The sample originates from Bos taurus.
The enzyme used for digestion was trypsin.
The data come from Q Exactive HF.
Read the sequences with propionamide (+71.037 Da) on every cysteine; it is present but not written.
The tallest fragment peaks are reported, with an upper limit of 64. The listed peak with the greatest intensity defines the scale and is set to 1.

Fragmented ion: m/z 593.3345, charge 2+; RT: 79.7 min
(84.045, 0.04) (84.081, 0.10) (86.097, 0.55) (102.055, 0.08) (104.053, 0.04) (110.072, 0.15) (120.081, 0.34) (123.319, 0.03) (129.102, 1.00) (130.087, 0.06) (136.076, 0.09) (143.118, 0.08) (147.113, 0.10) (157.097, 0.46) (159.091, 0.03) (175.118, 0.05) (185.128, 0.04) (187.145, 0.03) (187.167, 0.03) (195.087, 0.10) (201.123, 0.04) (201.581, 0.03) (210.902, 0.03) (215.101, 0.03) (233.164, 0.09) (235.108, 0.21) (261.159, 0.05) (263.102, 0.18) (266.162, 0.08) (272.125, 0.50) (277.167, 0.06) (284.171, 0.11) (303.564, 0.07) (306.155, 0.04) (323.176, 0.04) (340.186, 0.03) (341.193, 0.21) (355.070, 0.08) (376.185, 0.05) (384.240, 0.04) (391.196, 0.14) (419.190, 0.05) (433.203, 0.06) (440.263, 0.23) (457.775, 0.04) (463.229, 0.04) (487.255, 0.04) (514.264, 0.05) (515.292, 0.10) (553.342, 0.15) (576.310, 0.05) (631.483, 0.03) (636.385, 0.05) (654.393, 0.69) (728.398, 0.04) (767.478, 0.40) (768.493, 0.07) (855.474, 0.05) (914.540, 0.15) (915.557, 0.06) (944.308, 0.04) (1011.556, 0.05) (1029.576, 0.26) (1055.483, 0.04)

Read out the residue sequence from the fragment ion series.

The 2+ precursor ion, m/z 593.3345, has neutral mass 1184.654 Da.

In the y series, reading runs from the C-terminus and begins at water plus a proton (19.018):
y1 147.113: +128.095 = K
y2 284.171: +137.058 = H
y3 341.193: +57.022 = G
y4 440.263: +99.070 = V
y5 553.342: +113.079 = L/I
y6 654.393: +101.051 = T
y7 767.478: +113.085 = L/I
y8 914.540: +147.062 = F
y9 1029.576: +115.036 = D
Subtracting the last y ion from MH+: 156.09 = a gap that fits R, or G + V (order open)

b series read N-terminus first; origin at a proton (1.007):
b ion 157.097: +156.090 = a gap that fits R, or G + V (order open)
b ion 272.125: +115.028 = D
b ion 419.190: +147.065 = F

From these steps alone: (156.090 Da)DFLTLVGHK. Any L could be I.

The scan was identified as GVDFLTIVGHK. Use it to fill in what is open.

The gap of 156.090 is GV, calculated 156.090.
Calculated mass 1184.655 Da; observed 1184.654 Da.

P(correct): 0.99
Peak annotations: 84.081 -> immonium K-17, 86.097 -> immonium L/I, 110.072 -> immonium H, 120.081 -> immonium F, 129.102 -> a2, 130.087 -> y1-17, 147.113 -> y1, 157.097 -> b2, 195.087 -> int GH, 215.101 -> int VD, 233.164 -> int FL-28, 235.108 -> int DF-28, 261.159 -> int FL, 263.102 -> int DF, 266.162 -> y2-18, 272.125 -> b3, 284.171 -> y2, 341.193 -> y3, 376.185 -> int DFL, 384.240 -> y7^2, 391.196 -> a4, 419.190 -> b4, 440.263 -> y4, 457.775 -> y8^2, 514.264 -> b5-18, 515.292 -> y9^2, 553.342 -> y5, 636.385 -> y6-18, 654.393 -> y6, 728.398 -> b7-18, 767.478 -> y7, 914.540 -> y8, 1011.556 -> y9-18, 1029.576 -> y9